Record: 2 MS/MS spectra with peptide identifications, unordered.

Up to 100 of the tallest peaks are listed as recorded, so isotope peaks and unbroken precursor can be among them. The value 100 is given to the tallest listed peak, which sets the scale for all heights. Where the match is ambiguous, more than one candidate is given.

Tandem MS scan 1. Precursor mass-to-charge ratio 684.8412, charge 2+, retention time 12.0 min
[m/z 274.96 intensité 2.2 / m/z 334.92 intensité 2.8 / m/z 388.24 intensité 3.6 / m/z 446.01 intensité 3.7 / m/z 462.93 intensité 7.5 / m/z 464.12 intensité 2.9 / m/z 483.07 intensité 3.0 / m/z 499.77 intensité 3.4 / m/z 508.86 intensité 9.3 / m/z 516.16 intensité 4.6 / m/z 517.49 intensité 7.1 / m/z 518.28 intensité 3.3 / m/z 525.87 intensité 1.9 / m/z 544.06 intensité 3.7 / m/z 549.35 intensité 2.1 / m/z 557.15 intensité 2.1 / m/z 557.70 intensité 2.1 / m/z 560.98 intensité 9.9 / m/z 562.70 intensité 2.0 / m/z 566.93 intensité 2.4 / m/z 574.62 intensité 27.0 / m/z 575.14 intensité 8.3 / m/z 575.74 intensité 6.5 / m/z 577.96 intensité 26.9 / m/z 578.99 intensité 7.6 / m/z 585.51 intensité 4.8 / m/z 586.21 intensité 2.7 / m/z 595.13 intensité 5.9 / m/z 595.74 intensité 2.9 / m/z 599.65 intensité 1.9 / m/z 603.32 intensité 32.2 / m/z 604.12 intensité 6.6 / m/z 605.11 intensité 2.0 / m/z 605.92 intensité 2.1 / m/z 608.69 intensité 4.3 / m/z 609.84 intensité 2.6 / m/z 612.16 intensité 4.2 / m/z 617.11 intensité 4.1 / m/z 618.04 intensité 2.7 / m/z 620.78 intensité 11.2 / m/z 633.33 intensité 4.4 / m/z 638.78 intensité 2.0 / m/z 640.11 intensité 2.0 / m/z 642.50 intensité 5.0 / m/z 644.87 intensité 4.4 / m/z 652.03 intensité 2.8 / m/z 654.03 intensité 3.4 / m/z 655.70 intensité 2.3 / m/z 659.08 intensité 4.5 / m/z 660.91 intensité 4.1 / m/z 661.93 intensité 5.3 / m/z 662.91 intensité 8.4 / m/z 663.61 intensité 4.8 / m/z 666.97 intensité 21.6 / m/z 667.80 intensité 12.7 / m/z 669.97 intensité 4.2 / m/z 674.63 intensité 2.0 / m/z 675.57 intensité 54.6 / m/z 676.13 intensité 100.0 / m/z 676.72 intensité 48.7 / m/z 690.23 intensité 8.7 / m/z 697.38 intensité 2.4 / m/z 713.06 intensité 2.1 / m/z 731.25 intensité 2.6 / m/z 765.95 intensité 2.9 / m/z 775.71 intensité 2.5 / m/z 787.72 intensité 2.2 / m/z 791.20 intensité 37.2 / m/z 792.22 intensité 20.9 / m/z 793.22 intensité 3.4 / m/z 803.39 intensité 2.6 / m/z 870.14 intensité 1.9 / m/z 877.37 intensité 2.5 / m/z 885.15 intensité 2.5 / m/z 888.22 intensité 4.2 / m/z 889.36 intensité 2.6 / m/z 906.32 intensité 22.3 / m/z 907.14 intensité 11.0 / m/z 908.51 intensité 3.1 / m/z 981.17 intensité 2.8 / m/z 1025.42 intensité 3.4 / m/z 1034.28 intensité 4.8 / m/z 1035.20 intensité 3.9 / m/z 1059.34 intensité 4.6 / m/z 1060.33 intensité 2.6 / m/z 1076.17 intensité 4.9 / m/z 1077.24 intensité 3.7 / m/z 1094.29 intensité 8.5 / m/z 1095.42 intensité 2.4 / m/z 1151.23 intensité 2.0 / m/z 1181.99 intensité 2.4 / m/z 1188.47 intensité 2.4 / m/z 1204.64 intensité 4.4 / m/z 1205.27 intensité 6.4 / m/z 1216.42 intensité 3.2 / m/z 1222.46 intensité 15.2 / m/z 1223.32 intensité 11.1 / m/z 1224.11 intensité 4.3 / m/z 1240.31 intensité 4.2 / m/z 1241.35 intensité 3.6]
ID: YGNQDTSSQLKK - 99%
Peak assignments: {"274.96": "y2", "334.92": "b3", "388.24": "y3", "446.01": "b4-NH3", "462.93": "b4", "464.12": "b4 isotope", "508.86": "y9-H2O++", "516.16": "y4", "560.98": "b5-NH3", "574.62": "y10++", "577.96": "b5", "578.99": "b5 isotope", "586.21": "y5-NH3", "603.32": "y5", "604.12": "y5 isotope", "676.13": "parent-H2O++", "690.23": "y6", "791.20": "y7", "792.22": "y7 isotope", "888.22": "y8-H2O", "906.32": "y8", "907.14": "y8 isotope", "981.17": "b9", "1094.29": "b10", "1095.42": "b10 isotope", "1188.47": "y11-NH3", "1222.46": "b11", "1223.32": "b11 isotope"}

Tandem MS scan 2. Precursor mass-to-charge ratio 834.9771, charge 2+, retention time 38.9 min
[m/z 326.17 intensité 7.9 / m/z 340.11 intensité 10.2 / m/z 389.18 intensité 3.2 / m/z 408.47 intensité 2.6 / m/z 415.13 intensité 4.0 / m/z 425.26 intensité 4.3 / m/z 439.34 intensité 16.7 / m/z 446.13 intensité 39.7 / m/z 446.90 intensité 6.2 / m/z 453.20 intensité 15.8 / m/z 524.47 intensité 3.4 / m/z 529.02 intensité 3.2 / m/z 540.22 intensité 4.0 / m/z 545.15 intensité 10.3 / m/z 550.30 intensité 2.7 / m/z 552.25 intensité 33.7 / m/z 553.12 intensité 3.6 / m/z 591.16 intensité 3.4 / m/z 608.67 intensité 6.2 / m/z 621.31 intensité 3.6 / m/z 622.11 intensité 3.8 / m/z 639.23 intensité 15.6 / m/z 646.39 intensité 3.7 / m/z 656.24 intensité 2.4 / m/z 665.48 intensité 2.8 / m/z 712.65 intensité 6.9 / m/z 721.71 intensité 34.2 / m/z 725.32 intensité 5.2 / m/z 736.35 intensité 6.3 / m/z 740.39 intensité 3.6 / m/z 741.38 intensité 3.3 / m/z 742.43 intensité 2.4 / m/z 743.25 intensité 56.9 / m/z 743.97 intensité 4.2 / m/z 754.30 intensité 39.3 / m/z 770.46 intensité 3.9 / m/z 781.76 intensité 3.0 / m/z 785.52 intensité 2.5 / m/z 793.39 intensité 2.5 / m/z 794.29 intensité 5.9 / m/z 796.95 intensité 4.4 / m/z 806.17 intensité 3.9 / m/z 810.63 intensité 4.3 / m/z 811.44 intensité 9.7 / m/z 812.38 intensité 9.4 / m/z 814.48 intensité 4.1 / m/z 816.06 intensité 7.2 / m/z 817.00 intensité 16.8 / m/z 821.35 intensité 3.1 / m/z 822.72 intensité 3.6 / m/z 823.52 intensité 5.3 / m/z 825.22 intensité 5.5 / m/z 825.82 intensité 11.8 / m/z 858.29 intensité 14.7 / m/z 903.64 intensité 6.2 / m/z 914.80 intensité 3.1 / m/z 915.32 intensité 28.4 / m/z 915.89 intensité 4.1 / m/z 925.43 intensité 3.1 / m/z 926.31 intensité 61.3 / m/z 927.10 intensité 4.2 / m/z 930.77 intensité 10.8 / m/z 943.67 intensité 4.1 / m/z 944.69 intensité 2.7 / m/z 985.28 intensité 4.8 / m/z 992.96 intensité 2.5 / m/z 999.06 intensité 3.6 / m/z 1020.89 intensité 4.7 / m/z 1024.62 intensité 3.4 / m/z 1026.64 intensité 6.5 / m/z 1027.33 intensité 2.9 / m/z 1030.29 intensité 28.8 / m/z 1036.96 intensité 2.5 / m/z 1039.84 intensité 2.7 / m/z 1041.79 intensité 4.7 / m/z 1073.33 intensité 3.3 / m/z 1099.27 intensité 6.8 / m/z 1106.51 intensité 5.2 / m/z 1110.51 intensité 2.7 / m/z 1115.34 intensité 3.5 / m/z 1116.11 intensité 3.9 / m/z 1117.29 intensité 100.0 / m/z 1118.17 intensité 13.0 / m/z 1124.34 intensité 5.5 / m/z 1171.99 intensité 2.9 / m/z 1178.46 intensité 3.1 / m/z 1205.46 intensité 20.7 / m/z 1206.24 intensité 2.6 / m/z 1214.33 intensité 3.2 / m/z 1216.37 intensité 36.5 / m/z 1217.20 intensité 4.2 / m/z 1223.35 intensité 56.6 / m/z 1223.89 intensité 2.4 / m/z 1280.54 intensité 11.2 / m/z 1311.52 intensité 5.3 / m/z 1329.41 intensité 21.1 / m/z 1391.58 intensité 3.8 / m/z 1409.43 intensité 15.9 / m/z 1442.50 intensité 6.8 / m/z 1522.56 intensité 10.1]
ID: LIILVSDGDPTVGELK - 99%
Peak assignments: {"340.11": "b3", "389.18": "y3", "425.26": "a4", "446.13": "y4", "453.20": "b4", "545.15": "y5", "552.25": "b5", "553.12": "b5 isotope", "608.67": "y12++", "621.31": "b6-H2O", "639.23": "b6", "721.71": "y14++", "725.32": "y7-H2O", "736.35": "b7-H2O", "743.25": "y7", "754.30": "b7", "793.39": "b8-H2O", "811.44": "b8", "825.82": "parent-H2O++", "858.29": "y8", "915.32": "y9", "926.31": "b9", "1030.29": "y10", "1099.27": "y11-H2O", "1106.51": "b11-H2O", "1117.29": "y11", "1118.17": "y11 isotope", "1205.46": "b12-H2O", "1216.37": "y12", "1217.20": "y12 isotope", "1223.35": "b12", "1280.54": "b13", "1311.52": "y13-H2O", "1329.41": "y13", "1391.58": "b14-H2O", "1409.43": "b14", "1522.56": "b15"}

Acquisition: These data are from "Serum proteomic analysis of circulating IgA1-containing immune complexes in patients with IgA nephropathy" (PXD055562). Organism of origin: Homo sapiens. The study asks which serum proteins travel with IgA1 in circulating immune complexes in IgA nephropathy. Serum IgA1 from patients and healthy controls was purified and separated by size exclusion chromatography into three molecular forms: immune complexes, polymeric IgA1 and monomeric IgA1. Each form was proteolytically digested and its proteome profiled by LC-MS. Proteolysis: trypsin. Mass spectrometer: LTQ Orbitrap Velos. The fragment scans are low resolution (about ±0.5 m/z).